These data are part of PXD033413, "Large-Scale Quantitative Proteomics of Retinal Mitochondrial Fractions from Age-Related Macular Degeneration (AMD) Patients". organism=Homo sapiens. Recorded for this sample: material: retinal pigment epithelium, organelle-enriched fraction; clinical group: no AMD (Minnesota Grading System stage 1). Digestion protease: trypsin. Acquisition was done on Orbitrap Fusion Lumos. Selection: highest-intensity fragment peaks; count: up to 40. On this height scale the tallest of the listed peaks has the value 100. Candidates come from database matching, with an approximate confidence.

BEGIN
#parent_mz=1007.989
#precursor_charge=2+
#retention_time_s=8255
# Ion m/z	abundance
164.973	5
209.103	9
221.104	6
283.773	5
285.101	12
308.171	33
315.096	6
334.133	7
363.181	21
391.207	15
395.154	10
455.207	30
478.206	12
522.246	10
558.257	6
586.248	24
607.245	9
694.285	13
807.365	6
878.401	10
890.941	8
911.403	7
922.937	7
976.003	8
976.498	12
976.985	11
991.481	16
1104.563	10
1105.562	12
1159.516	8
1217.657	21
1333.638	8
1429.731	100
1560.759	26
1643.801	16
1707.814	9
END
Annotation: 363.181 y3 +MGR, 478.206 y4 +D, 694.285 y6 +TD, 807.365 y7 +L, 878.401 y8 +A, 991.481 y9 +L, 1104.563 y10 +L, 1217.657 y11 +I, 1429.731 y13 +PD, 1560.759 y14 +M, 1707.814 y15 +M[Oxidation], 922.937 y16(2+) +H, 308.171 b3 +VAH, 455.207 b4 +M[Oxidation], 586.248 b5 +M, 911.403 b8 +PDI, 1643.801 y15-64, 890.941 y16-64(2+), 391.207 b4-64, 522.246 b5-64, 209.103 int AH, 285.101 int HM[Oxidation], 1105.562 y10 13C
Interpretation: VAHM[Oxidation]MPDILLALTDDMGR
Chance of being right: 98%
Alternative assignments: none
Modifications: oxidation on M4
Elemental formula: C85H143N23O27S3
Monoisotopic mass: 2013.9686 Da
Explained intensity: 81%
From protein: Lecithin retinol acyltransferase (LRAT, O95237)
Protein positions: 70-87
Protein's organism: Homo sapiens
Measured neutral mass: 2013.963 Da
Order not fixed by the main ion series: V1-A2, P6-D7, T13-D14, M16-R18